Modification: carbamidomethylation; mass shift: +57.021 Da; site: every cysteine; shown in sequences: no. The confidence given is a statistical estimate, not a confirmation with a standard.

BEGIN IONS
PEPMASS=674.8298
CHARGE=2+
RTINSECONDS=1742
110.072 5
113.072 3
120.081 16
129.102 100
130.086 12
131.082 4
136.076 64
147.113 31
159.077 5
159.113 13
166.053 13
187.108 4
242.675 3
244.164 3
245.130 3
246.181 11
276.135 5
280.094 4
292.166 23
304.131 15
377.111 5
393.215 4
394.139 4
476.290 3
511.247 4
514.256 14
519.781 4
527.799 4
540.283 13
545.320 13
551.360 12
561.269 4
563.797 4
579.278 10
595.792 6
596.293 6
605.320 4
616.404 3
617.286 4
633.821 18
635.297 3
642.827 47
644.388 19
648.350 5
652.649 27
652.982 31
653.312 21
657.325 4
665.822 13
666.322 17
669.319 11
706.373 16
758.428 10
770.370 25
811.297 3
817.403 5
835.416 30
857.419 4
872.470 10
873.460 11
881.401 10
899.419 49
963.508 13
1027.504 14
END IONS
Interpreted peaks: 147.113: y1, 246.181: y2, 393.215: y3, 540.283: y4, 669.319: y5, 770.370: y6, 899.419: y7, 1027.504: y8, 514.256: y8++, 595.792: y9++, 159.077: b2, 579.278: b5, 129.102: y1-H2O, 130.086: y1-NH3, 706.373: y6-CH4SO, 835.416: y7-CH4SO, 881.401: y7-H2O, 963.508: y8-CH4SO, 304.131: b3-H2O, 561.269: b5-H2O, 131.082: a2, 642.827: precursor-CH4SO++, 665.822: precursor-H2O++, 666.322: precursor-NH3++, 120.081: imm. F, 136.076: imm. Y, 596.293: y9++ isotope
Sequences that fit: {"GTYKETEFM(ox)VK": "99%"}
Formula: C60H93N13O20S
Calculated mass: 1347.6381 Da
Explained intensity: 64%
Taxon: Homo sapiens
Order taken from the database: G1-T2

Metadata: The sample is from Homo sapiens. The sample: strain: SUP-B15; material: cells; extract: HLA class I bound peptides (immunoprecipitation); method: Q Exactive. Frag. method: HCD.